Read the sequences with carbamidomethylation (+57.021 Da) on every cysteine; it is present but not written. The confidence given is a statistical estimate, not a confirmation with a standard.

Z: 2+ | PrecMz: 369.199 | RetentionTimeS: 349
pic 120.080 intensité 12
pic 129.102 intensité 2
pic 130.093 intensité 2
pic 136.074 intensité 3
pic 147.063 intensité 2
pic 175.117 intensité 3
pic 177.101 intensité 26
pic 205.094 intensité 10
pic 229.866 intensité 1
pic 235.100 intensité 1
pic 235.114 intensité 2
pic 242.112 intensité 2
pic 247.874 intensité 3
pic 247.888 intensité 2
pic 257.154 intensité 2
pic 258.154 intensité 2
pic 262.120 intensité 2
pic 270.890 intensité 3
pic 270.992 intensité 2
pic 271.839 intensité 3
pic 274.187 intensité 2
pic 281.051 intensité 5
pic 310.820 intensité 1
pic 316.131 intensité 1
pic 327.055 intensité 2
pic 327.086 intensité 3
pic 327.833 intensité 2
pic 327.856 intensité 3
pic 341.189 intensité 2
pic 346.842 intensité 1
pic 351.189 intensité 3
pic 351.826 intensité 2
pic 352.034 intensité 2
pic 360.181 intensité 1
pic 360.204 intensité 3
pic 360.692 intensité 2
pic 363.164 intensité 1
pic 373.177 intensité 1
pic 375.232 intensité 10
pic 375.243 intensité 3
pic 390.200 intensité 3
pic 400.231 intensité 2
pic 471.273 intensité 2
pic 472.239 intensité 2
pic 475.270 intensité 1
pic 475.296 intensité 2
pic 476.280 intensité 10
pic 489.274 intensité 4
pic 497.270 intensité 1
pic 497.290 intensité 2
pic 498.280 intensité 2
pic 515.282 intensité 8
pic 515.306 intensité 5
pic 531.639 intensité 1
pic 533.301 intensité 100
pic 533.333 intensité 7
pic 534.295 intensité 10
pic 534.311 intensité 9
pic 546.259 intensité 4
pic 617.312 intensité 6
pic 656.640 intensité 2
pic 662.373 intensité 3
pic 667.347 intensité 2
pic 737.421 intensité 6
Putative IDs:
- GFGTTVR	high
Modified residues: none | Calculated monoisotopic mass: 736.3868 Da | Residues whose order the peaks leave open: G1-F2
Explained peaks:
175.12 → y1 +R
274.19 → y2 +V
375.23 → y3 +T
476.28 → y4 +T
533.30 → y5 +G
205.09 → b2 +GF
262.12 → b3 +G
363.16 → b4 +T
257.15 → y2-NH3
515.28 → y5-H2O
258.15 → y5-H2O 2+
662.37 → y6-H2O
177.10 → a2
360.69 → precursor-NH3 2+
120.08 → immonium F

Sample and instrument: Species of origin: Pseudomonas syringae. Sample conditions: material: culture supernatant (secretome); medium: hrp-inducing minimal medium (HIM). Proteins were proteolysed with trypsin. Analysis was carried out on TripleTOF 5600.